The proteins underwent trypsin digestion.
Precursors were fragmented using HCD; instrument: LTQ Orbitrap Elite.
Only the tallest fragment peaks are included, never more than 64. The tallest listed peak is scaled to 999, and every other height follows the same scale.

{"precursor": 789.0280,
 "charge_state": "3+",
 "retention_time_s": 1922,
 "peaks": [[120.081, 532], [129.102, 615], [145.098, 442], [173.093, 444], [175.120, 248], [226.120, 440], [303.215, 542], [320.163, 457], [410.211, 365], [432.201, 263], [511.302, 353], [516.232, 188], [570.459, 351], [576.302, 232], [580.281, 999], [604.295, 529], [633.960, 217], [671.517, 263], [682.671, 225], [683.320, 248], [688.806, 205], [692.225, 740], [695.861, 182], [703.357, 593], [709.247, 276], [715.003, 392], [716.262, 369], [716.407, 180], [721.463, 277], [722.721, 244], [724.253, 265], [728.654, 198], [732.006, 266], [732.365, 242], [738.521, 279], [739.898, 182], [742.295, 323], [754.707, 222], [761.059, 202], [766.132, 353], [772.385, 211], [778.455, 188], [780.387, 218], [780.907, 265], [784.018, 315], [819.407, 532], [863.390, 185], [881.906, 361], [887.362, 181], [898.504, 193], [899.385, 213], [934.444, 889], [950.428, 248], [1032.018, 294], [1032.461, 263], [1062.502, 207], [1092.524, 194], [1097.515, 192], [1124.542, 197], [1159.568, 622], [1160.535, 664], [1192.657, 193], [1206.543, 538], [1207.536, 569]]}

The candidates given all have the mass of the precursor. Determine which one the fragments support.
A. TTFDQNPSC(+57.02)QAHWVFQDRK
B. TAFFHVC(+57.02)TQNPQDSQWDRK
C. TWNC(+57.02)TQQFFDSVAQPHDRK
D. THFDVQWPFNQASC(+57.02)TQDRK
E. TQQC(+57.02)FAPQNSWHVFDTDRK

B; TAFFHVC(+57.02)TQNPQDSQWDRK. The counts of b and y ions that match are 1 for A, 14 for B, 1 for C, 2 for D and 1 for E.

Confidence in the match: 0.99
Interpreted peaks: Imm-F = 120.081; y1-H2O = 129.102; a2 = 145.098; b2 = 173.093; y2 = 303.215; b3 = 320.163; y6++ = 410.211; b7++ = 432.201; y9++ = 580.281; b5 = 604.295; b6 = 703.357; y6 = 819.407; b7 = 863.390; y7 = 934.444; y8 = 1062.502; y9 = 1159.568; b10 = 1206.543; b10 isotope = 1207.536